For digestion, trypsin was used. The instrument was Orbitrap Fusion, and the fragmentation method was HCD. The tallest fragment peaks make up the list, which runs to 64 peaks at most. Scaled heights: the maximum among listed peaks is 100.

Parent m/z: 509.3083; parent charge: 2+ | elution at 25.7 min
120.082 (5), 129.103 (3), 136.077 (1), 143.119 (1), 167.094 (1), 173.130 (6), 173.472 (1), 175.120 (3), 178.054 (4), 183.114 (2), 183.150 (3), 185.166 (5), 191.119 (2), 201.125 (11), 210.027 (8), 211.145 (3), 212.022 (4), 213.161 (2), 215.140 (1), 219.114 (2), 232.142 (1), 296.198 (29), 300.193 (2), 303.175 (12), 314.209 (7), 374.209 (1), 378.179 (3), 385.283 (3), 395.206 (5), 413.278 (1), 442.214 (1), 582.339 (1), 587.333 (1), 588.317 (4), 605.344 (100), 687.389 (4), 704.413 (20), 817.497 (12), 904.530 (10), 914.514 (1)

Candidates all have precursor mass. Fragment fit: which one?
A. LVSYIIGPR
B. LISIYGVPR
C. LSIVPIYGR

Answer C: LSIVPIYGR. Matching the b and y ions to the spectrum gives 4 for A, 4 for B and 11 for C.

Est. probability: 0.99
Fragment matches:
175.120 → y(1)
232.142 → y(2)
395.206 → y(3)
605.344 → y(5)
303.175 → y(5)^2
704.413 → y(6)
817.497 → y(7)
904.530 → y(8)
201.125 → b(2)
314.209 → b(3)
413.278 → b(4)
378.179 → y(3)-17
588.317 → y(5)-17
687.389 → y(6)-17
183.114 → b(2)-18
296.198 → b(3)-18
173.130 → a(2)
385.283 → a(4)
183.150 → internal-PI-28
185.166 → internal-IV-28
211.145 → internal-PI
213.161 → internal-IV
300.193 → internal-SIV
374.209 → internal-PIY
136.077 → Imm-Y